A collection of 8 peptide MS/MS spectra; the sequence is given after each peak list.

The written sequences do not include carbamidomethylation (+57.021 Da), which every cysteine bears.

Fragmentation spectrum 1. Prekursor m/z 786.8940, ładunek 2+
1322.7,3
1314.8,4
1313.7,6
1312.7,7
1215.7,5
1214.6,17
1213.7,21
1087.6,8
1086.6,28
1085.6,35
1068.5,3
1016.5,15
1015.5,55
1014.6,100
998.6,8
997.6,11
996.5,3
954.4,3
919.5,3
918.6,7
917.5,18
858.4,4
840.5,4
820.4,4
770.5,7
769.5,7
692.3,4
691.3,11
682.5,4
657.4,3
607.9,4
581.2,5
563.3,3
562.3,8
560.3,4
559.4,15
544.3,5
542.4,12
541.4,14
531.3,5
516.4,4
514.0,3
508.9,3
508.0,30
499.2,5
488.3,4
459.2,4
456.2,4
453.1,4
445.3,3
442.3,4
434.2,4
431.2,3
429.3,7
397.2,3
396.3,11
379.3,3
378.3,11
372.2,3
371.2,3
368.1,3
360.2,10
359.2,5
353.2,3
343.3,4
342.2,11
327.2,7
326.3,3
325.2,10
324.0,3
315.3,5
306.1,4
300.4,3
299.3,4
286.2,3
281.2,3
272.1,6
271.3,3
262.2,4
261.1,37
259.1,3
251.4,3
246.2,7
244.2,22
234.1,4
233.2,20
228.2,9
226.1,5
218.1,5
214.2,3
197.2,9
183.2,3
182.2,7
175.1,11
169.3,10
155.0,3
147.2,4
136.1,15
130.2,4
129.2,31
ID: YPVKAPPEEQQMR
Estimated confidence: confident, 99%
PTMs: none
Formula: C69H109N19O21S
Precursor mass error: -2.0 ppm
Cleavages seen: 10 of 12
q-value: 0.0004
Annotation:
- y1, 175.1
- a2, 233.2
- b2-NH3, 244.2
- b2, 261.1
- y2, 306.1
- b3-H2O, 342.2
- b3, 360.2
- y7^2, 459.2
- b4, 488.3
- y8^2, 508.0
- b5-H2O, 541.4
- y4-H2O, 544.3
- b5, 559.4
- b5 M+1, 560.3
- y4, 562.3
- y4 M+1, 563.3
- y5, 691.3
- y5 M+1, 692.3
- y6, 820.4
- y7, 917.5
- y7 M+1, 918.6
- y8-H2O, 996.5
- y8-NH3, 997.6
- y8-NH3 M+1, 998.6
- y8, 1014.6
- y8 M+1, 1015.5
- y9, 1085.6
- y9 M+1, 1086.6
- y10, 1213.7
- y10 M+1, 1214.6
- y11, 1312.7
- y11 M+1, 1313.7

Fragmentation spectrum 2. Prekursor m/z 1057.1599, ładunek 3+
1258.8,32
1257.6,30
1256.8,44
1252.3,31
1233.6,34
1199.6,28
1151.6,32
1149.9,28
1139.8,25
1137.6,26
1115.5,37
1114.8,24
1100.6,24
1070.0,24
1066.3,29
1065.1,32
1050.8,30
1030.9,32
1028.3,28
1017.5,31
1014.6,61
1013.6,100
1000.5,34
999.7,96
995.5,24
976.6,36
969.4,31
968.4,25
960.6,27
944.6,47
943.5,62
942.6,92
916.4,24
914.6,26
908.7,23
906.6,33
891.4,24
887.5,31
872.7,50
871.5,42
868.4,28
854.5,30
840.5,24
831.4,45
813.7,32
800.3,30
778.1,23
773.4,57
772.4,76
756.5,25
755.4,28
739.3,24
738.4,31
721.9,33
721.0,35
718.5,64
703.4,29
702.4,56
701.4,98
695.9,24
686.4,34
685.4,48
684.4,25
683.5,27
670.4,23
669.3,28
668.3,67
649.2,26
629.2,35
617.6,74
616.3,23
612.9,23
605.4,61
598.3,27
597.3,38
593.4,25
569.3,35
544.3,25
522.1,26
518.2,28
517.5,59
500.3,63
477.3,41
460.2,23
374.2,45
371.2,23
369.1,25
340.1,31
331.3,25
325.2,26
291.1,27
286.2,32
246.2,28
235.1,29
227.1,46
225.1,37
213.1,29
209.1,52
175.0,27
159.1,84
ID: ASWDHASMLPHHALEDDGWAAVAPSPSSAR
Estimated confidence: confident, 99%
PTMs: none
Formula: C138H201N41O44S
Precursor mass error: +3.4 ppm
Cleavages seen: 14 of 29
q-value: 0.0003
Annotation:
- y1, 175.0
- y2, 246.2
- b4, 460.2
- b9^2 or y5-NH3, 500.3
- y5, 517.5
- b5, 597.3
- b11^2, 617.6
- b6, 668.3
- b6 M+1, 669.3
- y7, 701.4
- y7 M+1, 702.4
- b7 or y8-NH3, 755.4
- y8, 772.4
- b14^2, 778.1
- b8-H2O, 868.4
- y9, 871.5
- y10, 942.6
- y10 M+1, 943.5
- y19^2, 969.4
- y11, 1013.6
- y11 M+1, 1014.6
- b20^2, 1114.8
- y12 or b22^2, 1199.6
- b11, 1233.6
- y13, 1256.8

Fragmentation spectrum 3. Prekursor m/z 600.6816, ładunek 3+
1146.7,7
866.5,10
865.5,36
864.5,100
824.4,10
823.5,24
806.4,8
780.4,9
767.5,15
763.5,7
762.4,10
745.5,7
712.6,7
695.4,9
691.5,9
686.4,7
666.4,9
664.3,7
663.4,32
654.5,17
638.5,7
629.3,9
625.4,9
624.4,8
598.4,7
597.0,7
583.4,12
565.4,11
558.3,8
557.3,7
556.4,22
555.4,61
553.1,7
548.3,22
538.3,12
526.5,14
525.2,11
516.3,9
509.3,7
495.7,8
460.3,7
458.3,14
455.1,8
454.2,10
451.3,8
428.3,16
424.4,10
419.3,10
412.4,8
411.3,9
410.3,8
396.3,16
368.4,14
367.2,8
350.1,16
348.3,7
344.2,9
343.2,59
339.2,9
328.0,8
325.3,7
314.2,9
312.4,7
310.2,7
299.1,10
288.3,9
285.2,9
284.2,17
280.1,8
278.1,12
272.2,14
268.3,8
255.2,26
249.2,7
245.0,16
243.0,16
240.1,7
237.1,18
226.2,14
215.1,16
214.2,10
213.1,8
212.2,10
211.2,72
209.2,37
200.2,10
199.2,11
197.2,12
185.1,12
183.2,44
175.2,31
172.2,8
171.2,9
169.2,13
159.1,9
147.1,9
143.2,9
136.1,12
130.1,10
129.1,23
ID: GLKEPVAQIPLVPDAPR
Estimated confidence: confident, 99%
PTMs: none
Formula: C82H138N22O23
Precursor mass error: -4.2 ppm
Cleavages seen: 14 of 16
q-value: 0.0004
Annotation:
- a2, 143.2
- b2, 171.2
- y1, 175.2
- y2-NH3, 255.2
- y2, 272.2
- y3-H2O, 325.3
- y6^2, 328.0
- y3, 343.2
- b7^2, 348.3
- b4-H2O, 410.3
- b4-NH3, 411.3
- b4, 428.3
- y4, 458.3
- y5, 555.4
- y5 M+1, 556.4
- b6, 624.4
- y12^2, 638.5
- y6, 654.5
- b13-H2O^2 or b13-NH3^2, 663.4
- b7, 695.4
- y7, 767.5
- b8, 823.5
- b8 M+1, 824.4
- y8, 864.5
- y8 M+1, 865.5
- b11, 1146.7

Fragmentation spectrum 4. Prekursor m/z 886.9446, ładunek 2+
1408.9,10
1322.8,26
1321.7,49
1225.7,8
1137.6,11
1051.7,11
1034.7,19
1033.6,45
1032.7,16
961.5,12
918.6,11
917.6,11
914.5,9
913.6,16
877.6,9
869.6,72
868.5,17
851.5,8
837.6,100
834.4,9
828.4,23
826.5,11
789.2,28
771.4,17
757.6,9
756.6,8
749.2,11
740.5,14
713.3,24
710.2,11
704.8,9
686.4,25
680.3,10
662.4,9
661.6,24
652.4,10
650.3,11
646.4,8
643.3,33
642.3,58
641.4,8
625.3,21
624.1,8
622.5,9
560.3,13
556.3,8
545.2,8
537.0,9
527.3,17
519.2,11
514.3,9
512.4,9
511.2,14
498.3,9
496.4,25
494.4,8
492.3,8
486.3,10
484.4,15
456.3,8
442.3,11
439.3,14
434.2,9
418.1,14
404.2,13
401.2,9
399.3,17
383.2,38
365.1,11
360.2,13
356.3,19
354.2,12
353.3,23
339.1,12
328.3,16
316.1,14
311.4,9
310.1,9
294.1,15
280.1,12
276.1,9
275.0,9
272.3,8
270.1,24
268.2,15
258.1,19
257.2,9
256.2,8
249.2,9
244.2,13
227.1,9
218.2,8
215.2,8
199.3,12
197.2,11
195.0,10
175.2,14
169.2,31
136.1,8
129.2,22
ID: VPPASPSSHSLAPPSGER
Estimated confidence: fairly confident, 90%
PTMs: none
Formula: C76H121N23O26
Precursor mass error: -6.0 ppm
Cleavages seen: 12 of 17
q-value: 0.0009
Annotation:
- a2, 169.2
- y1, 175.2
- b2, 197.2
- b3, 294.1
- b4, 365.1
- b5-H2O, 434.2
- y5-H2O, 527.3
- y5, 545.2
- y6-NH3, 625.3
- y6, 642.3
- y13^2, 661.6
- y14^2, 704.8
- y7, 713.3
- y15^2, 740.5
- y8, 826.5
- y17^2, 837.6
- y9, 913.6
- y9 M+1, 914.5
- y10-NH3, 1033.6
- y10-NH3 M+1, 1034.7
- y11, 1137.6
- y13, 1321.7
- y13 M+1, 1322.8

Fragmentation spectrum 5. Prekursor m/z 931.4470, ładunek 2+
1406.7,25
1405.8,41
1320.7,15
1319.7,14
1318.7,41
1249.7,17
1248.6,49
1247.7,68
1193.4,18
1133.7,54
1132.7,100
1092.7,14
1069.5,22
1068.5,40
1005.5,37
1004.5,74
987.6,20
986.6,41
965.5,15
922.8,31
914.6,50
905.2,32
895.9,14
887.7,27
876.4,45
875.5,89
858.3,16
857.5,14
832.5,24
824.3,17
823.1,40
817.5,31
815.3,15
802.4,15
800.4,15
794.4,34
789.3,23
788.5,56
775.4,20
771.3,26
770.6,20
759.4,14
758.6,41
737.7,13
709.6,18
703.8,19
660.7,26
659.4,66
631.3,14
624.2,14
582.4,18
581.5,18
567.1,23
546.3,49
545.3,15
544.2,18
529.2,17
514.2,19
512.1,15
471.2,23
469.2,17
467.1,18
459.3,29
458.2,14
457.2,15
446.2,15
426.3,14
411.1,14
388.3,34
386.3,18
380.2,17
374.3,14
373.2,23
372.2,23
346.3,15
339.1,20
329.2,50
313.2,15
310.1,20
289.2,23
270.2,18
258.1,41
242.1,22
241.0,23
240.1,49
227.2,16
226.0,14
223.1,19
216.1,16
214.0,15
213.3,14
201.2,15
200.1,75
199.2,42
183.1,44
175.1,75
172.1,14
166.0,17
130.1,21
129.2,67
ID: AQEQSADKESELSAVNR
Estimated confidence: confident, 99%
PTMs: none
Formula: C74H124N24O32
Precursor mass error: -1.0 ppm
Cleavages seen: 16 of 16
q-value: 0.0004
Annotation:
- a2, 172.1
- y1, 175.1
- b2-NH3, 183.1
- b2, 200.1
- y2, 289.2
- b3, 329.2
- y3, 388.3
- b4, 457.2
- y4, 459.3
- b5, 544.2
- y5, 546.3
- y10^2, 567.1
- y6, 659.4
- y7, 788.5
- y7 M+1, 789.3
- y8-H2O, 857.5
- y8, 875.5
- y8 M+1, 876.4
- y16^2, 895.9
- precursor-H2O^2, 922.8
- y9, 1004.5
- y9 M+1, 1005.5
- y10, 1132.7
- y10 M+1, 1133.7
- y11, 1247.7
- y11 M+1, 1248.6
- y12, 1318.7
- y12 M+1, 1319.7
- y13, 1405.8
- y13 M+1, 1406.7

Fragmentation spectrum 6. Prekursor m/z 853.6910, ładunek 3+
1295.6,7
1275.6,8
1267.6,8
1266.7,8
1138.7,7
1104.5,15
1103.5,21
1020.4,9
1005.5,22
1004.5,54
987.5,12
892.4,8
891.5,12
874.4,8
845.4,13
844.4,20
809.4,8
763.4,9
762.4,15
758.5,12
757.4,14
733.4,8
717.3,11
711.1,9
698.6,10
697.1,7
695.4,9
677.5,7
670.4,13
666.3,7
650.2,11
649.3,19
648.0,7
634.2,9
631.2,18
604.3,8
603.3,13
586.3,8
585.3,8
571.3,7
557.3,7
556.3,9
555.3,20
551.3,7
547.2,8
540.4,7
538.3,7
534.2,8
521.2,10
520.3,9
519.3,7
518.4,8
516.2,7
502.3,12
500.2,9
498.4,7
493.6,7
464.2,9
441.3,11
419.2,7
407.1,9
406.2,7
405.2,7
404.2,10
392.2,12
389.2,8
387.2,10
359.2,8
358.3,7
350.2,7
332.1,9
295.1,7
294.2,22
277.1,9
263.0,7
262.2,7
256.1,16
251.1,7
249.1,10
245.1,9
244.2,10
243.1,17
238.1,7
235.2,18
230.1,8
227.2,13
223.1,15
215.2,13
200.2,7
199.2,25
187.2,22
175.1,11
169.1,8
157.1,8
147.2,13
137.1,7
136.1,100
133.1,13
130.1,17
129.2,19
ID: IGSM(+15.99)DELEEGESYVCSSDNFFK
Estimated confidence: confident, 99%
PTMs: oxidation on M4
Formula: C108H159N25O43S2
Precursor mass error: +1.8 ppm
Cleavages seen: 15 of 21
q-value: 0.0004
Annotation:
- y1-H2O, 129.2
- imm Y, 136.1
- y1, 147.2
- a3, 230.1
- y2, 294.2
- b4-H2O, 387.2
- y3, 441.3
- b5-H2O, 502.3
- b5, 520.3
- y4-NH3, 538.3
- y4, 555.3
- y4 M+1, 556.3
- b6, 649.3
- y5, 670.4
- y11^2, 677.5
- y6, 757.4
- b7, 762.4
- b7 M+1, 763.4
- y7, 844.4
- y7 M+1, 845.4
- b8, 891.5
- b8 M+1, 892.4
- y8, 1004.5
- y8 M+1, 1005.5
- b9 or y17^2, 1020.4
- y9, 1103.5
- y9 M+1, 1104.5
- y10, 1266.7
- y10 M+1, 1267.6
- b12-H2O, 1275.6

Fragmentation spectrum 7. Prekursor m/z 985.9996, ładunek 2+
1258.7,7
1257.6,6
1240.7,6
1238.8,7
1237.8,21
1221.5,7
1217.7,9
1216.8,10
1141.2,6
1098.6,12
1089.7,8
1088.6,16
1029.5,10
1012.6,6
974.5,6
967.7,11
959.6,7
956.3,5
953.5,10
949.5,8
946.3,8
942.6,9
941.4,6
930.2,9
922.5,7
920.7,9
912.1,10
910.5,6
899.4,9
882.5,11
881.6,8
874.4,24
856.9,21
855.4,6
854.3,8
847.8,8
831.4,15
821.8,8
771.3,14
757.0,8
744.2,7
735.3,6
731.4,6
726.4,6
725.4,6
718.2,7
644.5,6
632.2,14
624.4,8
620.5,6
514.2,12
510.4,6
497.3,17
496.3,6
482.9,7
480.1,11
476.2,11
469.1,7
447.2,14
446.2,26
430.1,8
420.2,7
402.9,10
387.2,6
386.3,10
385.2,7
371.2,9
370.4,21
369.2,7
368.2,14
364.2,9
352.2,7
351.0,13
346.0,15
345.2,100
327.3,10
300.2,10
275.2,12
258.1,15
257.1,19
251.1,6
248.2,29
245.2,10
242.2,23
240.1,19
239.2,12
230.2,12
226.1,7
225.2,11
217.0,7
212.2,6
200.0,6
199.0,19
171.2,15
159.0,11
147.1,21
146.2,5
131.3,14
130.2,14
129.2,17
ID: IQQQEQKEQAQWTPTK
Estimated confidence: confident, 99%
PTMs: none
Formula: C85H135N25O29
Precursor mass error: -0.6 ppm
Cleavages seen: 11 of 15
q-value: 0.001
Annotation:
- y1-H2O, 129.2
- y1, 147.1
- imm W, 159.0
- b2-NH3, 225.2
- y2-H2O, 230.2
- b2, 242.2
- y2, 248.2
- y3, 345.2
- b3, 370.4
- y4, 446.2
- y5, 632.2
- y7, 831.4
- y8, 959.6
- b8, 1012.6
- y9, 1088.6
- y9 M+1, 1089.7
- y10, 1216.8
- y10 M+1, 1217.7

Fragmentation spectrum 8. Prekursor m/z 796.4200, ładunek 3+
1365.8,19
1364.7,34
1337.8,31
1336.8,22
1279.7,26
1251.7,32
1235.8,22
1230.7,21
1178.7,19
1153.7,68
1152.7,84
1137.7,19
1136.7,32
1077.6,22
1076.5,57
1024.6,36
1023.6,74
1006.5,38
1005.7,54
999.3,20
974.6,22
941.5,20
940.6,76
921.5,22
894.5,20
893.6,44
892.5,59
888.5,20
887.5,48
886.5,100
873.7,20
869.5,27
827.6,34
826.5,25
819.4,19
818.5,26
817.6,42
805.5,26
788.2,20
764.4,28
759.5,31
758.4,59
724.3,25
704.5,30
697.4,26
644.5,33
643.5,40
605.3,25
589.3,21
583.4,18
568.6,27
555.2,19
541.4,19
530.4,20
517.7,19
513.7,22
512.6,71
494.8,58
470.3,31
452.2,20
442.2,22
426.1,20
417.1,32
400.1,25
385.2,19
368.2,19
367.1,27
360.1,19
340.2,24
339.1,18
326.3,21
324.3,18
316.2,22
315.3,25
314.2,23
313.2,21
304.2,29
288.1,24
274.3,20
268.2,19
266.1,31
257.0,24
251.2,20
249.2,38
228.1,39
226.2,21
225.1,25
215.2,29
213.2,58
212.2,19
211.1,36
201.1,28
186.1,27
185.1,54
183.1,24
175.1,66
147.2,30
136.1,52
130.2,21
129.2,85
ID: ARLELNENPDVLHQDIQQVR
Estimated confidence: confident, 99%
PTMs: none
Formula: C101H167N33O34
Precursor mass error: +1.2 ppm
Cleavages seen: 15 of 19
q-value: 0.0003
Annotation:
- y1, 175.1
- b2, 228.1
- y2, 274.3
- b4, 470.3
- y4, 530.4
- b5, 583.4
- y5, 643.5
- b6, 697.4
- y6, 758.4
- y6 M+1, 759.5
- b7, 826.5
- y7-NH3, 869.5
- y7, 886.5
- y7 M+1, 887.5
- b8, 940.6
- b8 M+1, 941.5
- y8, 1023.6
- y8 M+1, 1024.6
- y9, 1136.7
- y9 M+1, 1137.7
- b10, 1152.7
- b10 M+1, 1153.7
- y10, 1235.8
- b11, 1251.7
- b12, 1364.7
- b12 M+1, 1365.8

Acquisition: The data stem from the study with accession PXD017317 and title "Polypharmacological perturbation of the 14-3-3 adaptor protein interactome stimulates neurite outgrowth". The sample derives from Rattus norvegicus. Digested with trypsin. Spectrometer: Orbitrap Fusion. Fragment masses are of low resolution, good to about 0.5 m/z.